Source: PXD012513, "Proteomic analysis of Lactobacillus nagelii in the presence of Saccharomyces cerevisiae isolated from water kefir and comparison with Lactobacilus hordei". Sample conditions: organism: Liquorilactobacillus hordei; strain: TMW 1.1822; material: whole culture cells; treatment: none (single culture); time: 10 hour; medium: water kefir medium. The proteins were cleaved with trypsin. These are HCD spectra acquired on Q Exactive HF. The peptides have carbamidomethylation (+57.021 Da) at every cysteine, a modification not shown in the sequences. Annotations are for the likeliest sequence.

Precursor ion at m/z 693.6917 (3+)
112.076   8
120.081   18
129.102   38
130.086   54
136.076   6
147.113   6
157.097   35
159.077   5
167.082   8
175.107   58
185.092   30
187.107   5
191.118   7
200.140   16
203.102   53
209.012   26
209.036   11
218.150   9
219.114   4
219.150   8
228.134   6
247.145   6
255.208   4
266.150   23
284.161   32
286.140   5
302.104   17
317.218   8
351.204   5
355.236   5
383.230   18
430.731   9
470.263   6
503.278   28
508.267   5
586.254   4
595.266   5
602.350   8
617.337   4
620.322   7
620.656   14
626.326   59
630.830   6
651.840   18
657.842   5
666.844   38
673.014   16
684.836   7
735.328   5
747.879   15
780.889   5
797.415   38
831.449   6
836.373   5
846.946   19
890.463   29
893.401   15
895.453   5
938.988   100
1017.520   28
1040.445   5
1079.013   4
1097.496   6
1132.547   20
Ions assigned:
- y1 +K, 147.113
- y2 +A, 218.150
- y3 +V, 317.218
- y5 +GE, 503.278
- y6 +V, 602.350
- y8 +TQ, 831.449
- y10 +GE, 1017.520
- y11 +N[Deamidated], 1132.547
- y12^2 +K, 630.830
- y14^2 +SF, 747.879
- y15^2 +V, 797.415
- y16^2 +V, 846.946
- y17^2 +S, 890.463
- y18^2 +P, 938.988
- y18^3, 626.326
- b2 +TT, 203.102
- y1-H2O, 129.102
- y1-NH3, 130.086
- y2-H2O, 200.140
- b2-H2O, 185.092
- a2, 175.107
- int VG, 157.097
- int SV, 187.107
- int QV, 228.134
- int PSV-H2O, 266.150
- int PSV, 284.161
- int TPS, 286.140
- int PSVV, 383.230
- int PSVVS, 470.263
- immonium F, 120.081
Suggested sequence: TTPSVVSFKN[Deamidated]GETQVGEVAK
How sure: 99%
Other possibilities: none close
Chemical formula: C90H147N23O33
Calculated mass: 2078.0532 Da
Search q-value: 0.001
Observed mass: 2078.053 Da
Order taken from the database: S7-F8, G11-E12, T13-Q14, G16-E17